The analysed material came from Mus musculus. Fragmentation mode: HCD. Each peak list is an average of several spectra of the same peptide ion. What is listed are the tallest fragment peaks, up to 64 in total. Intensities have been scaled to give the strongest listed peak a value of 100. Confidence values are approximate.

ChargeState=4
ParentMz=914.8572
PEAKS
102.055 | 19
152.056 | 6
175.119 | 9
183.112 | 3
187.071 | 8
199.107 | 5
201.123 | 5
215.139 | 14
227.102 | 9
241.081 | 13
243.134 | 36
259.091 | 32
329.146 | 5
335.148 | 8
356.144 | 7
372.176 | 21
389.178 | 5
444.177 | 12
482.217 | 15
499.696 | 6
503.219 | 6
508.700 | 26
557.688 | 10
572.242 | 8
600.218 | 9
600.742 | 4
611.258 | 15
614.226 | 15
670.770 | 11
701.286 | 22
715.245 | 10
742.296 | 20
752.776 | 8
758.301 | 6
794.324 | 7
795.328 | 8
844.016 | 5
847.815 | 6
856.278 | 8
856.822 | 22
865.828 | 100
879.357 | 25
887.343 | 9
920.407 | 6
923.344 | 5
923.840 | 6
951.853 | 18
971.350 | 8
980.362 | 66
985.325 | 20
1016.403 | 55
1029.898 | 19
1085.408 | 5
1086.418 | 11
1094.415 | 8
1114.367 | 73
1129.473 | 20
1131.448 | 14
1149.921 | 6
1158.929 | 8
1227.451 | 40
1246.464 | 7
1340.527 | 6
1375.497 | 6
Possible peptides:
1. (itraq4)-EDNS(ph)EGEEILEEVGGDPEEEDDHHMEFC(cam)R, probability 99%
Modifications: an iTRAQ 4-plex tag on the N-terminus, phosphorylation on S4 and carbamidomethylation on C28
Formula: C142[13C]3H215N39[15N]O65PS2
Protein's organism: Mus musculus
Order not shown by the fragments: E1-D2, S4-G6, P17-E18
Annotation:
* 175.119 = y1
* 335.148 = y2
* 482.217 = y3
* 611.258 = y4
* 742.296 = y5
* 879.357 = y6
* 1016.403 = y7
* 1131.448 = y8
* 1246.464 = y9
* 1375.497 = y10
* 752.776 = y11^2+
* 865.828 = y13^2+
* 923.344 = y14^2+
* 951.853 = y15^2+
* 980.362 = y16^2+
* 1029.898 = y17^2+
* 1094.415 = y18^2+
* 1158.929 = y19^2+
* 389.178 = b2
* 503.219 = b3
* 856.278 = b6
* 985.325 = b7
* 1114.367 = b8
* 1227.451 = b9
* 1340.527 = b10
* 856.822 = y13-H2O^2+
* 971.350 = y16-H2O^2+
* 1085.408 = y18-H2O^2+
* 1149.921 = y19-H2O^2+
* 572.242 = b4-H3PO4
* 701.286 = b5-H3PO4
* 758.301 = b6-H3PO4
* 887.343 = b7-H3PO4
* 1129.473 = b9-H3PO4
* 187.071 = int EG
* 199.107 = int PE-CO
* 215.139 = int EI-CO
* 227.102 = int PE
* 241.081 = int EE-H2O
* 243.134 = int EI
* 259.091 = int EE
* 329.146 = int VGGD
* 356.144 = int PEE
* 372.176 = int EEI
* 600.218 = int PEEED
* 715.245 = int PEEEDD
* 102.055 = immonium E
* 923.840 = y14^2+ iso1